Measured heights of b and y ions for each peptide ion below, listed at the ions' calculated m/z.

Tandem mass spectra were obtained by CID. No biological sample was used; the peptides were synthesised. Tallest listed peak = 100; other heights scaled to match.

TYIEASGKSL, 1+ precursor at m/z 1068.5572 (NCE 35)
(347.229, 2) y3
(378.202, 4) b3
(404.250, 7) y4
(491.282, 17) y5
(507.245, 7) b4
(562.320, 18) y6
(578.282, 13) b5
(665.314, 16) b6
(691.362, 18) y7
(722.336, 21) b7
(804.446, 13) y8
(850.430, 34) b8
(937.463, 100) b9
(967.509, 1) y9

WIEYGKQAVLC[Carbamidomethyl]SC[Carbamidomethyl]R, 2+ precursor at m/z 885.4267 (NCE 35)
(300.171, 10) b2
(335.150, 4) y2
(422.182, 14) y3
(429.213, 16) b3
(433.205, 1) y7^2
(453.229, 2) b7^2
(497.234, 2) y8^2
(538.282, 1) b9^2
(561.281, 6) y9^2
(582.212, 45) y4
(589.792, 9) y10^2
(592.277, 9) b4
(649.298, 9) b5
(671.324, 48) y11^2
(674.840, 2) b11^2
(695.296, 91) y5
(718.356, 4) b12^2
(735.845, 76) y12^2
(777.393, 25) b6
(792.387, 24) y13^2
(794.365, 51) y6
(798.371, 5) b13^2
(865.402, 82) y7
(905.452, 20) b7
(976.489, 34) b8
(993.460, 100) y8
(1075.557, 29) b9
(1121.555, 21) y9
(1178.577, 80) y10
(1188.641, 21) b10
(1341.640, 40) y11
(1348.672, 7) b11
(1435.704, 4) b12
(1470.683, 25) y12
(1583.767, 1) y13
(1595.734, 5) b13

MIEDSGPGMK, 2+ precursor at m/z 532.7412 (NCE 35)
(245.128, 23) y5^2
(245.132, 23) b2
(278.153, 1) y2
(288.644, 2) y6^2
(335.175, 1) y3
(346.158, 2) y7^2
(374.174, 7) b3
(410.679, 1) y8^2
(432.228, 6) y4
(467.221, 5) y9^2
(489.201, 15) b4
(489.249, 15) y5
(576.233, 14) b5
(576.281, 14) y6
(633.255, 4) b6
(691.308, 19) y7
(787.329, 2) b8
(820.351, 100) y8
(918.370, 5) b9
(933.435, 9) y9

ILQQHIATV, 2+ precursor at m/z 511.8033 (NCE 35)
(219.134, 32) y2
(227.175, 18) b2
(290.171, 5) y3
(355.234, 7) b3
(367.221, 2) b6^2
(398.719, 17) y7^2
(402.740, 23) b7^2
(403.255, 23) y4
(453.264, 100) b8^2
(455.261, 8) y8^2
(483.293, 14) b4
(540.314, 8) y5
(620.352, 9) b5
(668.373, 12) y6
(733.436, 18) b6
(796.431, 41) y7
(804.473, 66) b7
(905.520, 12) b8
(909.515, 5) y8

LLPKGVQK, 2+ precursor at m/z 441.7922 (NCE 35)
(147.113, 1) y1
(216.134, 1) y4^2
(226.665, 3) b4^2
(227.175, 15) b2
(255.176, 1) b5^2
(275.171, 1) y2
(280.182, 1) y5^2
(324.228, 1) b3
(328.708, 100) y6^2
(368.739, 1) b7^2
(374.240, 1) y3
(385.250, 9) y7^2
(431.261, 6) y4
(452.323, 1) b4
(509.345, 1) b5
(559.356, 3) y5
(608.413, 1) b6
(656.409, 92) y6
(736.472, 3) b7
(769.493, 1) y7

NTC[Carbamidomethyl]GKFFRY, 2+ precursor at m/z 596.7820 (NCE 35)
(182.081, 5) y1
(216.098, 10) b2
(281.126, 1) b5^2
(338.182, 20) y2
(376.129, 13) b3
(409.221, 3) y6^2
(428.195, 1) b7^2
(433.150, 33) b4
(485.251, 38) y3
(489.237, 100) y7^2
(506.245, 90) b8^2
(539.761, 72) y8^2
(561.245, 14) b5
(632.319, 91) y4
(708.313, 10) b6
(760.414, 14) y5
(817.436, 76) y6
(855.382, 6) b7
(977.466, 46) y7
(1011.483, 1) b8
(1078.514, 1) y8

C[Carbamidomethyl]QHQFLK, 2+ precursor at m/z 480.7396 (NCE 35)
(147.113, 15) y1
(260.197, 14) y2
(268.166, 3) y4^2
(289.096, 24) b2
(336.695, 38) y5^2
(351.145, 5) b5^2
(400.724, 6) y6^2
(407.265, 28) y3
(426.155, 26) b3
(535.324, 34) y4
(554.214, 12) b4
(672.383, 100) y5
(701.282, 17) b5
(800.441, 3) y6
(814.366, 57) b6

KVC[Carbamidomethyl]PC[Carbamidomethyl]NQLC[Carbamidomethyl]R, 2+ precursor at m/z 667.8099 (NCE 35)
(228.171, 2) b2
(323.146, 1) b5^2
(335.150, 6) y2
(380.167, 1) b6^2
(388.201, 8) b3
(425.687, 3) y6^2
(444.197, 1) b7^2
(448.234, 5) y3
(474.213, 12) y7^2
(485.254, 1) b4
(500.739, 2) b8^2
(554.228, 48) y8^2
(576.292, 5) y4
(580.754, 1) b9^2
(603.762, 8) y9^2
(645.285, 10) b5
(690.335, 7) y5
(759.328, 2) b6
(850.366, 5) y6
(887.386, 2) b7
(947.419, 100) y7
(1000.470, 4) b8
(1107.449, 43) y8
(1160.501, 4) b9
(1206.518, 14) y9

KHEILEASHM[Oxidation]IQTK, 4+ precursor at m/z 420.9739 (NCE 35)
(132.406, 1) b3^3
(133.584, 1) b2^2
(147.113, 2) y1
(170.101, 1) b4^3
(188.613, 1) y3^2
(198.106, 1) b3^2
(207.795, 1) b5^3
(245.155, 1) y4^2
(248.160, 3) y2
(250.810, 1) b6^3
(254.648, 7) b4^2
(258.471, 1) y6^3
(266.161, 2) b2
(287.481, 1) y7^3
(303.499, 2) b8^3
(311.160, 17) y8^3
(311.190, 17) b5^2
(318.673, 5) y5^2
(349.186, 6) b9^3
(354.175, 2) y9^3
(375.711, 8) b6^2
(376.219, 8) y3
(387.202, 6) y6^2
(391.869, 22) y10^3
(395.204, 7) b3
(398.197, 7) b10^3
(430.718, 10) y7^2
(454.745, 1) b8^2
(466.237, 38) y8^2
(472.578, 1) y12^3
(478.578, 2) b12^3
(489.303, 10) y4
(508.288, 10) b4
(512.261, 4) b13^3
(518.264, 4) y13^3
(523.275, 10) b9^2
(530.758, 100) y9^2
(587.300, 41) y10^2
(596.793, 1) b10^2
(621.372, 3) b5
(636.339, 6) y5
(643.842, 2) y11^2
(653.335, 1) b11^2
(708.364, 1) y12^2
(717.364, 1) b12^2
(750.414, 1) b6
(773.397, 1) y6
(776.893, 1) y13^2
(821.452, 1) b7
(860.429, 1) y7
(908.484, 1) b8
(931.467, 1) y8